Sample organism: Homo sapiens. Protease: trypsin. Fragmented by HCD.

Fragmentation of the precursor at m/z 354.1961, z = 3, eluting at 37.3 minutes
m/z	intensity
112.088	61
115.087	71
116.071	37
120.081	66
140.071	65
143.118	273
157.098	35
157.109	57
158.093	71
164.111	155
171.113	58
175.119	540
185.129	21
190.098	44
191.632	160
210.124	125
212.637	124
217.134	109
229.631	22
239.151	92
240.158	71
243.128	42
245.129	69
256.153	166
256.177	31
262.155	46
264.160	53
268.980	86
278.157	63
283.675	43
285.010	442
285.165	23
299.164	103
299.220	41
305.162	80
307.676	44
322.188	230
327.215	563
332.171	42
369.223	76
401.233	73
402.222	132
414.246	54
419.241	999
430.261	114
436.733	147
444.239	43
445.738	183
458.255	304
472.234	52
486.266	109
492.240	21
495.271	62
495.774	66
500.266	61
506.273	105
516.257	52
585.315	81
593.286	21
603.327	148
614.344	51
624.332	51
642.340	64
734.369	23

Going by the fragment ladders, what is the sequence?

The precursor has m/z 354.1961 and charge 3+, which gives a neutral mass of 1059.566 Da.

The y ladder begins at 19.018 (water plus a proton) and is read from the C-terminus:
y1 175.119: +156.101 = R
y2 322.188: +147.069 = F
y3 419.241: +97.053 = P
y4 506.273: +87.032 = S
y5 603.327: +97.054 = P
y6 734.369: +131.042 = M
Whole peptide (MH+) minus the last y ion: 326.20 = a gap that this step does not resolve

b ladder as read from the N-terminus, with a proton (1.007) as the base:
b2 171.113: +170.106 = a mass that would fit A + V, or G + L/I
b3 327.215: +156.102 = R
b4 458.255: +131.040 = M
b6 642.340: +184.085 = a mass that would fit P + S
Subtract the last b ion from the whole peptide (MH+, less water): 400.22 = a gap that this step does not resolve

These singly charged ions give only part of the sequence: <170.106>RMPSPFR.

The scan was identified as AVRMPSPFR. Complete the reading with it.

The gap of 170.106 is AV, calculated 170.106.
Peptide mass: 1059.565 Da (calculated).

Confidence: almost certain
Marked peaks: [(112.09, "R-NH3 immonium"), (120.08, "F immonium"), (143.12, "a2"), (157.11, "y1-H2O"), (158.09, "y1-NH3"), (164.11, "b3²⁺"), (171.11, "b2"), (175.12, "y1"), (210.12, "y3²⁺"), (229.63, "b4²⁺"), (245.13, "y4-NH3²⁺"), (256.18, "int VR"), (278.16, "b5²⁺"), (299.22, "a3"), (305.16, "y2-NH3"), (322.19, "y2"), (327.22, "b3"), (401.23, "y3-H2O"), (419.24, "y3"), (430.26, "a4"), (436.73, "y7-H2O²⁺"), (445.74, "y7²⁺"), (458.26, "b4"), (472.23, "int RMPS"), (486.27, "y8-H2O²⁺"), (495.27, "y8²⁺"), (495.77, "y8²⁺ iso1"), (506.27, "y4"), (585.32, "y5-H2O"), (603.33, "y5"), (614.34, "a6"), (624.33, "b6-H2O"), (642.34, "b6"), (734.37, "y6")]